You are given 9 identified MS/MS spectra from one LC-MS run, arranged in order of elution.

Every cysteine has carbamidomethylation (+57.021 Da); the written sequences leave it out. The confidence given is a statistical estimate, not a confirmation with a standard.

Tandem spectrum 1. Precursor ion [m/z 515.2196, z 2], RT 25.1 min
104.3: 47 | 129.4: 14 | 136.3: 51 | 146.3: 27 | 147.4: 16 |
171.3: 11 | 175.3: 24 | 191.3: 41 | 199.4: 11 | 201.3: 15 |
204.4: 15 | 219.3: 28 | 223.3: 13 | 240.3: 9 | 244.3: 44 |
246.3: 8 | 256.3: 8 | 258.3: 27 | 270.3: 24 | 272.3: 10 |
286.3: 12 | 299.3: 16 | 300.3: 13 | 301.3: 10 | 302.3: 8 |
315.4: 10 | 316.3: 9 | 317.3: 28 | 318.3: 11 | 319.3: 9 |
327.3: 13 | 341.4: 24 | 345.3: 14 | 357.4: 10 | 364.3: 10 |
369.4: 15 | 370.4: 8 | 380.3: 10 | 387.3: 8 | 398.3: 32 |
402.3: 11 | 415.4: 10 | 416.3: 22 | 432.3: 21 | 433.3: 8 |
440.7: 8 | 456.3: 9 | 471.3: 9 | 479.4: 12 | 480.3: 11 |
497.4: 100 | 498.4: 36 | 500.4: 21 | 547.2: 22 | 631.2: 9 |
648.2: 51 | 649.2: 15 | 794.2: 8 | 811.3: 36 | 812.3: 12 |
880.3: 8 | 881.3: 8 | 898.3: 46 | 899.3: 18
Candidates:
1. MSYTDNNGK | confident
Mods: none | Formula: C41H64N12O17S | Precursor error: +1.3 ppm
Marked peaks:
136.3: imm Y
191.3: a2
432.3: y4
433.3: y4 iso1
547.2: y5
631.2: y6-NH3
648.2: y6
649.2: y6 iso1
811.3: y7
812.3: y7 iso1
898.3: y8
899.3: y8 iso1

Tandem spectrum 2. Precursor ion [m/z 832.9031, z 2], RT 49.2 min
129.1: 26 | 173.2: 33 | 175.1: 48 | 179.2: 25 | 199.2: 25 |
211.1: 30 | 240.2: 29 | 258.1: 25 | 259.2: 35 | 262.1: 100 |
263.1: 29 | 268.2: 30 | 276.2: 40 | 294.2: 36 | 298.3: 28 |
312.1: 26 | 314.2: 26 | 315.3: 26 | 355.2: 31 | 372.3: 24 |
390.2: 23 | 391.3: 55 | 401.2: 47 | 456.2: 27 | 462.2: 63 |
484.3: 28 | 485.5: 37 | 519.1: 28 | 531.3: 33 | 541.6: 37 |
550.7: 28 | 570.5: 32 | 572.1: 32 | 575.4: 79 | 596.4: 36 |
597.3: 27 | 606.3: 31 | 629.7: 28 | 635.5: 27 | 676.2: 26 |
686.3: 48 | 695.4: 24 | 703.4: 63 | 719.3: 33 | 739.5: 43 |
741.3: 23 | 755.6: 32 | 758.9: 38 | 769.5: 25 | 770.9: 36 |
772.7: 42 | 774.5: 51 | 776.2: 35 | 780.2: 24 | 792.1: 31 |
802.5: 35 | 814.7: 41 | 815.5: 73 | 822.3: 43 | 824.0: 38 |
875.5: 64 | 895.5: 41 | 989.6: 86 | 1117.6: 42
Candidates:
1. ATLDM[Oxidation]QNTAQLAESR | confident
Mods: oxidation on M5 | Formula: C66H113N21O27S | Precursor error: +4.9 ppm
Marked peaks:
173.2: b2
175.1: y1
258.1: a3
262.1: y2
268.2: b3-H2O
391.3: y3
401.2: b4
462.2: y4
575.4: y5
676.2: b6
703.4: y6
774.5: y7
824.0: parent-H2O 2+
875.5: y8
989.6: y9
1117.6: y10

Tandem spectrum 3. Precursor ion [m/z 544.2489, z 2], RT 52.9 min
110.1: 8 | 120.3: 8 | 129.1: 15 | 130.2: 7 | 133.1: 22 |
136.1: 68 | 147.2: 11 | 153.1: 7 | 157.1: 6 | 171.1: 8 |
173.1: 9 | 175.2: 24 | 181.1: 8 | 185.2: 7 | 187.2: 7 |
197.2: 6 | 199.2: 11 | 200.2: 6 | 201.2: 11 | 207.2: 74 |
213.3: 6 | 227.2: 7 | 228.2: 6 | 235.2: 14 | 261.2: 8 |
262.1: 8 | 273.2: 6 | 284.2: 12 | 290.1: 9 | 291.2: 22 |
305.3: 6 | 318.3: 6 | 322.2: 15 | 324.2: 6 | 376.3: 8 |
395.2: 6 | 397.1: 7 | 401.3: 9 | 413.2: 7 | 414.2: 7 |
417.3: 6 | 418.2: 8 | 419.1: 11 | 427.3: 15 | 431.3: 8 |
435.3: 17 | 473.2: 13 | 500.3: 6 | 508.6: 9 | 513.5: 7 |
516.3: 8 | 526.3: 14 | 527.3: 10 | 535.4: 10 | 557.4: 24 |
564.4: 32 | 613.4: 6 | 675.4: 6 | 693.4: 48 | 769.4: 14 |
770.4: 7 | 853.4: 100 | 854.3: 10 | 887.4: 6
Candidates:
1. AYCEELFR | confident
Mods: only the fixed ones | Formula: C48H70N12O15S | Precursor error: +2.6 ppm
Marked peaks:
136.1: imm Y
157.1: y1-H2O
175.2: y1
207.2: a2
235.2: b2
322.2: y2
395.2: b3
417.3: y3-H2O
418.2: y3-NH3 or y6-H2O 2+
427.3: y6 2+
435.3: y3
535.4: parent-H2O 2+
564.4: y4
675.4: y5-H2O
693.4: y5
853.4: y6
854.3: y6 iso1

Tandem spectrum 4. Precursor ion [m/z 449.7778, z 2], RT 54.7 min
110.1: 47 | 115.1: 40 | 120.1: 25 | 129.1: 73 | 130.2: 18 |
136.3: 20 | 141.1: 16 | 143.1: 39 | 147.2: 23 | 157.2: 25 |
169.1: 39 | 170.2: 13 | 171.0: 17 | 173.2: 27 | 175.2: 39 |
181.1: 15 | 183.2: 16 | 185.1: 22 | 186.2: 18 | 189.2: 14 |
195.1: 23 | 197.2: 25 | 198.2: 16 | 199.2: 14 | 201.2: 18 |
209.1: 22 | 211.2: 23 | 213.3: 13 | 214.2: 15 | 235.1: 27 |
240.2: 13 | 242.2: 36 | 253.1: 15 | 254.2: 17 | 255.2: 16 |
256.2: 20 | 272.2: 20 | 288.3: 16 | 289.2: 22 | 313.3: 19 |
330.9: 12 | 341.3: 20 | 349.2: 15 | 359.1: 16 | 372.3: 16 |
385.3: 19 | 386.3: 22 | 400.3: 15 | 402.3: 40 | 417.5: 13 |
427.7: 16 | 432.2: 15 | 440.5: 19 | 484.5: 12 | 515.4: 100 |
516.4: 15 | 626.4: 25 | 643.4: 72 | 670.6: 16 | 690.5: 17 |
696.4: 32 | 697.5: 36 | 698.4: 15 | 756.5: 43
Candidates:
1. AALQLINR | confident
Mods: none | Formula: C39H71N13O11 | Precursor error: +1.6 ppm
Marked peaks:
115.1: a2
143.1: b2
157.2: y1-H2O
175.2: y1
256.2: b3
272.2: y2-NH3
289.2: y2
402.3: y3
515.4: y4
516.4: y4 iso1
626.4: y5-NH3
643.4: y5
756.5: y6

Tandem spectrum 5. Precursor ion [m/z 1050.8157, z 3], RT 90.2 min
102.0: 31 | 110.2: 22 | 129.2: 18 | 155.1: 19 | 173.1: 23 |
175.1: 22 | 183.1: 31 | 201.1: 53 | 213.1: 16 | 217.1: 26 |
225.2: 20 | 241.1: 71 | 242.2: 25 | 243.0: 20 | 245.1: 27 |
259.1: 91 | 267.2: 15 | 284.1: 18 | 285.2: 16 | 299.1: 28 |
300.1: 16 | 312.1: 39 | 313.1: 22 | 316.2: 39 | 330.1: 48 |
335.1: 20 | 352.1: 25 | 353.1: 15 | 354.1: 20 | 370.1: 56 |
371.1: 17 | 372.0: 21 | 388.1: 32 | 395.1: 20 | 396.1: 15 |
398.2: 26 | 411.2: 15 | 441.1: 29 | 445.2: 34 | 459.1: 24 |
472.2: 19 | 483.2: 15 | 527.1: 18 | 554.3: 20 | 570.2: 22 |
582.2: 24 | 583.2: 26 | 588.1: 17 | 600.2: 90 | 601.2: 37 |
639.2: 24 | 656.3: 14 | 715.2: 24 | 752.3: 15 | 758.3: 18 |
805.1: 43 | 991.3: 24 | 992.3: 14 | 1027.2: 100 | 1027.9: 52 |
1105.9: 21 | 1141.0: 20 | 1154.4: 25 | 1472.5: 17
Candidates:
1. EAEEELGIAGVPFAEHGLFYFEDQHCR | confident
Mods: only the fixed ones | Formula: C141H200N36O45S | Precursor error: +2.0 ppm
Marked peaks:
102.0: a1
110.2: imm H
173.1: a2
175.1: y1
183.1: b2-H2O
201.1: b2
312.1: b3-H2O
330.1: b3
335.1: y2
441.1: b4-H2O
459.1: b4
472.2: y3
570.2: b5-H2O
582.2: y4-H2O
583.2: y4-NH3
588.1: b5
600.2: y4
601.2: y4 iso1
715.2: y5
758.3: b7
805.1: y12 2+
991.3: y7
992.3: y7 iso1
1027.2: y16 2+
1141.0: y19 2+
1154.4: y8 or b21 2+

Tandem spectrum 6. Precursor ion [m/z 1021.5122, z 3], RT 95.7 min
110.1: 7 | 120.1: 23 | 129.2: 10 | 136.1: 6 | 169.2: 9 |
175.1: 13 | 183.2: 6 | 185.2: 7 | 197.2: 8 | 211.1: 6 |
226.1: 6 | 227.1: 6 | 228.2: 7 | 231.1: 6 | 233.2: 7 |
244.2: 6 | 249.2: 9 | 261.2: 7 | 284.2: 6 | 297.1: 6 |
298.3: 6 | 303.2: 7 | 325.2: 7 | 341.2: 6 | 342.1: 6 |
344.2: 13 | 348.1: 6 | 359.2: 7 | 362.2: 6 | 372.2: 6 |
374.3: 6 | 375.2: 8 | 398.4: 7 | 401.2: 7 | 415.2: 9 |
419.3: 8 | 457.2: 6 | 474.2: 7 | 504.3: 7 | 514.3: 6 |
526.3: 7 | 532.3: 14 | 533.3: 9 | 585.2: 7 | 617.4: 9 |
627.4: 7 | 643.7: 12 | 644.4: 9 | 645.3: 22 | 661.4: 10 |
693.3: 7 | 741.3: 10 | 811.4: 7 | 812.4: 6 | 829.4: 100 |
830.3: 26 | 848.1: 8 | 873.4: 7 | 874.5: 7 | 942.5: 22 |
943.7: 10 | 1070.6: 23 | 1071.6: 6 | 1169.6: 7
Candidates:
1. LPSSFLPDEDQGVFLTM[Oxidation]VQLPAGATQER | fairly confident
Mods: oxidation on M17 | Formula: C135H212N34O45S | Precursor error: +2.6 ppm
Marked peaks:
120.1: imm F
175.1: y1
183.2: a2
211.1: b2
298.3: b3
415.2: y3-NH3 or y8 2+
504.3: a5
514.3: b5-H2O
532.3: b5
533.3: y4
617.4: a6
627.4: b6-H2O
645.3: b6
661.4: y6
811.4: y8-H2O
829.4: y8
830.3: y8 iso1
942.5: y9
943.7: y9 iso1
1070.6: y10
1071.6: y10 iso1
1169.6: y11

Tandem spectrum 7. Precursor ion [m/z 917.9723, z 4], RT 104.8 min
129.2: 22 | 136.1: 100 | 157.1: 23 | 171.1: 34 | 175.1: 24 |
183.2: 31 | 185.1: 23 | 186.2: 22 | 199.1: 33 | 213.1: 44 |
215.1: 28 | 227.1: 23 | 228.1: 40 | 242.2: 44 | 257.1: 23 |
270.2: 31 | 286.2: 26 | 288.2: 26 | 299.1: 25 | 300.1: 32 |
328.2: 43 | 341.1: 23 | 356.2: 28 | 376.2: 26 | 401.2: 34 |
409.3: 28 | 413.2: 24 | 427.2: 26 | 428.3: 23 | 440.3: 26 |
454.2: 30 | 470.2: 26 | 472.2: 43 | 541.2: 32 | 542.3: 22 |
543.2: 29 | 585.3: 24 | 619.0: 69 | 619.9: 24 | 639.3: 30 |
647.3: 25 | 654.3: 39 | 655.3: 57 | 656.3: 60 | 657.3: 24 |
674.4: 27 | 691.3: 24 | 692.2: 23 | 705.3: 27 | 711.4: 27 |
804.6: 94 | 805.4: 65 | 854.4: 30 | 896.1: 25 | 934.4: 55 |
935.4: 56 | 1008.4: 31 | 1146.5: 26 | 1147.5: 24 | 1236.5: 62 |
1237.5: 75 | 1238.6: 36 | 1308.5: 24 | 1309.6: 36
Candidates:
1. TPPLGPQDQPDYLNAAVALDTALAPEELLNHTQR | fairly confident
Mods: none | Formula: C161H254N44O54 | Precursor error: +3.2 ppm
Marked peaks:
136.1: imm Y
157.1: y1-H2O
171.1: a2
175.1: y1
199.1: b2
286.2: y2-NH3
328.2: y5 2+
409.3: b4
541.2: y4
619.0: y10 2+
654.3: y11 2+
655.3: y5
674.4: b7-NH3
691.3: b7
854.4: y15 2+
934.4: b9
1146.5: b11
1147.5: b11 iso1
1236.5: y10
1309.6: b12

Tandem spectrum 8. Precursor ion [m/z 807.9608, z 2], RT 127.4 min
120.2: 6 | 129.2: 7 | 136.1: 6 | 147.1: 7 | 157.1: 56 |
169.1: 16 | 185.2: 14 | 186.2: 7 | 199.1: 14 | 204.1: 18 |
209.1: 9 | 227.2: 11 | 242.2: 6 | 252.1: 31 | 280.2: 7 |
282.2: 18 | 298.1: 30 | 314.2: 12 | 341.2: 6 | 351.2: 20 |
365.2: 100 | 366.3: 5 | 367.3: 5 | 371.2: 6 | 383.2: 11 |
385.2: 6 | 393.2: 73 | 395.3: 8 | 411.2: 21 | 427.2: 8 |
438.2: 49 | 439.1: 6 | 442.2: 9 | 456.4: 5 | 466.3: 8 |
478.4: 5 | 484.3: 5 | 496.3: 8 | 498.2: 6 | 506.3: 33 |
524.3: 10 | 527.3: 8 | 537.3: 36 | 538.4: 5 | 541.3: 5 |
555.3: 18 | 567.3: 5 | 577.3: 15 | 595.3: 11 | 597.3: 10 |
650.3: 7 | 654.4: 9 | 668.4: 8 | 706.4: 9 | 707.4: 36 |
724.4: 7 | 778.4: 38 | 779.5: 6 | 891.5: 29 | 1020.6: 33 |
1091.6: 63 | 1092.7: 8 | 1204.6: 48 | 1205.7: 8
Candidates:
1. EPAILAEIAGIVSFGK | confident
Mods: none | Formula: C75H123N17O22 | Precursor error: +2.6 ppm
Marked peaks:
120.2: imm F
129.2: y1-H2O
147.1: y1
199.1: a2
204.1: y2
209.1: b2-H2O
227.2: b2
280.2: b3-H2O
298.1: b3
351.2: y3
383.2: a4
393.2: b4-H2O
411.2: b4
438.2: y4
439.1: y4 iso1
496.3: a5
506.3: b5-H2O
524.3: b5
537.3: y5
538.4: y5 iso1
567.3: a6
577.3: b6-H2O
595.3: b6
650.3: y6
706.4: b7-H2O
707.4: y7
724.4: b7
778.4: y8
779.5: y8 iso1
891.5: y9
1020.6: y10
1091.6: y11
1092.7: y11 iso1
1204.6: y12
1205.7: y12 iso1

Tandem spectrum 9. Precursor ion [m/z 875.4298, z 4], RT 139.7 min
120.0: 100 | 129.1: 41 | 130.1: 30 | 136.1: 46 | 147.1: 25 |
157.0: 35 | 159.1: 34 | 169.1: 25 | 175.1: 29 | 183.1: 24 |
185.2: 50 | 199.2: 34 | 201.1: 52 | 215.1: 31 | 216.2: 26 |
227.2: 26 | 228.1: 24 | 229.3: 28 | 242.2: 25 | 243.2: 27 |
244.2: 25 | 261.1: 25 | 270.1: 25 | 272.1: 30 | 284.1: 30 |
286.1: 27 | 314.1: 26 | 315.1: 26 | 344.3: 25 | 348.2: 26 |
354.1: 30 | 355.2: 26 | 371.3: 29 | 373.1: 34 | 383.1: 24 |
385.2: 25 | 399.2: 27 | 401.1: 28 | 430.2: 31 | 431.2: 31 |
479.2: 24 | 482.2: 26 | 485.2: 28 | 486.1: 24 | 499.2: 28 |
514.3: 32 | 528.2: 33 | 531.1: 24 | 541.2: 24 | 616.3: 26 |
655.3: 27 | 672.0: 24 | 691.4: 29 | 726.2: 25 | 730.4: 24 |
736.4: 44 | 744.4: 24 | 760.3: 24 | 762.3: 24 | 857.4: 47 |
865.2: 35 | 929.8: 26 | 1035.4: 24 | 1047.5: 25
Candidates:
1. AITVNLELQQSSQSQVDSSTIFSGIEGAEMSNK | fairly confident
Mods: none | Formula: C146H240N40O57S | Precursor error: +2.0 ppm
Marked peaks:
120.0: imm F
129.1: y1-H2O
147.1: y1
157.0: a2
185.2: b2
243.2: y2-H2O
261.1: y2
286.1: b3
348.2: y3
385.2: b4
479.2: y4
499.2: b5
736.4: y7
865.2: y8
1035.4: y10

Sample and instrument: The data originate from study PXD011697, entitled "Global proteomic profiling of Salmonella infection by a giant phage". The material is from Salmonella phage SPN3US. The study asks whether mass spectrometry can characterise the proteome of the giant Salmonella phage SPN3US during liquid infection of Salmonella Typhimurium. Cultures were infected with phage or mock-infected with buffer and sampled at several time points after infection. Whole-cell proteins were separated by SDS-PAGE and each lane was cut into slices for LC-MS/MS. Recorded for this sample: material: cells; medium: M9CA medium with glucose. Proteolysis: trypsin. Tandem mass spectra were obtained on Orbitrap Fusion Lumos. The fragment scans are low resolution (about ±0.5 m/z).